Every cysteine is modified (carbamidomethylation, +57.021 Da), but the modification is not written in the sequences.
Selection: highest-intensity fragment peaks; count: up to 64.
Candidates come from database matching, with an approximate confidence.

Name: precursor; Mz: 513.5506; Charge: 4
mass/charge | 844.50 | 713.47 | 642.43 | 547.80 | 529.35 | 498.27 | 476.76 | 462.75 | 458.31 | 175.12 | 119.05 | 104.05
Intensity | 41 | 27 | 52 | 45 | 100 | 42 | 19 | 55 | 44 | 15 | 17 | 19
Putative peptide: RKPEAAEAVAAIMALAAVIR (probable, 90%)
Elemental formula: C90H159N27O25S; Precursor mass error: +0.6 ppm; Share of listed intensity explained: 76%; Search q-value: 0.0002; Order taken from the database: R1-V9, A17-I19
Assignments: 104.05 [immonium M] | 175.12 [y1] | 458.31 [y4] | 476.76 [b9^2] | 529.35 [y5] | 547.80 [b11^2] | 642.43 [y6] | 713.47 [y7] | 844.50 [y8]

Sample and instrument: The digest was prepared with trypsin. MS/MS acquired on Q Exactive.